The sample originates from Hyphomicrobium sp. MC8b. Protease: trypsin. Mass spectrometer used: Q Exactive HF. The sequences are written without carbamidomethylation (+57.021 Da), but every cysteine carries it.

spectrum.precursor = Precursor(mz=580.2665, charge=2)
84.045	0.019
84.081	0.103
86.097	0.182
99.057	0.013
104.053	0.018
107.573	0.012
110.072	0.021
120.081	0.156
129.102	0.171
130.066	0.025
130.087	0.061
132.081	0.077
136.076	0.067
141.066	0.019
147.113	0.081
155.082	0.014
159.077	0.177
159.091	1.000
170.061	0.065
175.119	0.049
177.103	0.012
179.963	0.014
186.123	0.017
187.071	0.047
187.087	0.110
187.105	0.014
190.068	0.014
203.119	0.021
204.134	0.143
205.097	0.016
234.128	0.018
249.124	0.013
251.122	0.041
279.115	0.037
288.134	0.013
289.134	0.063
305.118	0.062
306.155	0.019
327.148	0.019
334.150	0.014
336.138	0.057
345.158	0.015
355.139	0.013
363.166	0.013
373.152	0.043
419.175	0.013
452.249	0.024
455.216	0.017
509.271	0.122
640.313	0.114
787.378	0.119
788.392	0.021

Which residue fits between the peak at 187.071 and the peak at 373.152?
That is a gap of 186.081, so it matches tryptophan (W) (residue mass 186.079).

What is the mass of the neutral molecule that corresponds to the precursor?
1158.518 Da = 2 × (m/z − 1.00728).

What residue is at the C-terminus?
K (lysine).

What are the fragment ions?
147.113	y1 +K
204.134	y2 +G
452.249	y4 +FT
509.271	y5 +G
640.313	y6 +M
787.378	y7 +F
187.071	b2 +DA
373.152	b3 +W
129.102	y1-H2O
130.087	y1-NH3
186.123	y2-H2O
187.105	y2-NH3
355.139	b3-H2O
159.077	a2
345.158	a3
177.103	int GF-CO
205.097	int GF
249.124	int FT
251.122	int FM-CO
279.115	int FM
336.138	int FMG
363.166	int GFTG
84.081	imm. K-NH3
104.053	imm. M
120.081	imm. F
159.091	imm. W

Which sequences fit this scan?
DAWFMGFTGK 99%